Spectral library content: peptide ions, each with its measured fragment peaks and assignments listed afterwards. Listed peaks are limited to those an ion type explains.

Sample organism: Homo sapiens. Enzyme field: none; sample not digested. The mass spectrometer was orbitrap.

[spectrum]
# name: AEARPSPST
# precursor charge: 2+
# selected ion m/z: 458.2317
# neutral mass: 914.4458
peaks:
70.065 | 880 <immonium P>
74.061 | 165 <immonium T>
102.056 | 206 <y1-18>
120.066 | 584 <y1>
157.098 | 44 <int PS-28>
173.093 | 457 <a2>
185.093 | 128 <int PS>
201.088 | 288 <b2>
263.143 | 44 <b5(2+)>
286.140 | 34 <y3-18>
297.653 | 54 <b6-18(2+)>
304.152 | 141 <y3>
412.232 | 67 <int ARPS>
428.227 | 173 <b4>
525.280 | 53 <b5>
584.320 | 139 <a6>
594.301 | 271 <b6-18>
612.310 | 999 <b6>
644.337 | 39 <y6>
697.363 | 70 <y7-18>
709.365 | 129 <b7>
715.374 | 394 <y7>
768.402 | 125 <a8>
778.392 | 89 <b8-18>
796.398 | 288 <b8>
ID confidence: 99%

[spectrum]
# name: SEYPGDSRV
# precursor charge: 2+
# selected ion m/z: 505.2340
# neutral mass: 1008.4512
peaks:
70.065 | 64 <immonium P>
72.082 | 65 <immonium V>
84.045 | 18 <immonium E-18>
102.056 | 21 <immonium E>
118.087 | 16 <y1>
136.076 | 399 <immonium Y>
189.088 | 129 <a2>
217.083 | 305 <b2>
361.220 | 174 <y3>
380.145 | 19 <b3>
476.246 | 21 <y4>
533.270 | 102 <y5>
613.301 | 21 <y6-17>
630.322 | 999 <y6>
793.385 | 227 <y7>
ID confidence: 99%

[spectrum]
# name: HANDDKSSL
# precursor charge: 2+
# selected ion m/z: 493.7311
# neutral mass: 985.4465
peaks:
84.082 | 133 <immonium K-17>
86.097 | 90 <immonium L/I>
110.072 | 761 <immonium H>
132.102 | 92 <y1>
175.072 | 119 <int SS>
181.109 | 184 <a2>
209.104 | 479 <b2>
219.135 | 193 <y2>
244.130 | 46 <int DK>
305.136 | 50 <b3-18>
416.143 | 49 <int ANDD>
434.262 | 47 <y4>
438.174 | 152 <b4>
549.290 | 50 <y5>
553.202 | 307 <b5>
663.287 | 101 <b6-18>
681.296 | 165 <b6>
740.333 | 60 <a7>
750.318 | 363 <b7-18>
768.328 | 208 <b7>
778.359 | 125 <y7>
837.349 | 145 <b8-18>
849.397 | 136 <y8>
986.455 | 999 <p>
ID confidence: 99%

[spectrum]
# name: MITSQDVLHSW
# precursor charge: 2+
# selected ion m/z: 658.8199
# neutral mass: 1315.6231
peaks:
101.070 | 43 <immonium Q>
104.054 | 139 <immonium M>
110.072 | 85 <immonium H>
159.092 | 19 <immonium W>
161.092 | 31 <int TS-28>
189.087 | 30 <int TS>
205.097 | 25 <y1>
215.139 | 41 <int IT>
217.137 | 999 <a2>
225.099 | 51 <int HS>
245.132 | 234 <b2>
251.151 | 58 <int LH>
292.129 | 67 <y2>
346.180 | 61 <b3>
411.177 | 81 <y3-18>
429.189 | 270 <y3>
432.175 | 24 <int TSQD>
524.264 | 41 <y4-18>
542.279 | 96 <y4>
756.367 | 101 <y6>
866.415 | 20 <y7-18>
867.399 | 48 <y7-17>
884.428 | 38 <y7>
971.465 | 137 <y8>
1054.490 | 92 <y9-18>
1072.505 | 465 <y9>
1185.593 | 29 <y10>
ID confidence: 99%

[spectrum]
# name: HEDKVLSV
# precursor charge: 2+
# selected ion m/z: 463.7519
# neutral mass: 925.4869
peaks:
72.081 | 292 <immonium V>
84.081 | 164 <immonium K-17>
86.097 | 493 <immonium L/I>
110.072 | 605 <immonium H>
118.087 | 121 <y1>
201.124 | 117 <int LS>
205.119 | 520 <y2>
239.114 | 60 <a2>
249.099 | 58 <b2-18>
267.109 | 212 <b2>
382.137 | 75 <b3>
405.213 | 101 <b7(2+)>
454.748 | 90 <p-18(2+)>
472.240 | 53 <int EDKV>
510.231 | 174 <b4>
581.307 | 149 <a5>
591.290 | 614 <b5-18>
609.301 | 166 <b5>
694.391 | 834 <a6>
722.387 | 434 <b6>
789.438 | 57 <y7>
791.406 | 262 <b7-18>
926.497 | 999 <p>
ID confidence: 99%

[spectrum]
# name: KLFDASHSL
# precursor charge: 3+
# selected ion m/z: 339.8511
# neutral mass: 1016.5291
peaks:
84.082 | 762 <immonium K-17>
86.097 | 764 <immonium L/I>
101.108 | 78 <a1>
110.072 | 375 <immonium H>
120.081 | 999 <immonium F>
132.102 | 74 <y1>
197.104 | 69 <int SH-28>
224.175 | 71 <b2-18>
225.099 | 763 <int SH>
225.159 | 66 <b2-17>
242.187 | 180 <b2>
263.103 | 84 <int FD>
296.136 | 118 <int ASH>
312.130 | 162 <int SHS>
338.183 | 90 <y3-18>
356.194 | 154 <y3>
371.243 | 111 <b3-18>
383.166 | 71 <int ASHS>
389.257 | 226 <b3>
425.216 | 186 <y4-18>
443.227 | 370 <y4>
496.249 | 80 <y5-18>
504.283 | 403 <b4>
514.263 | 105 <y5>
ID confidence: 99%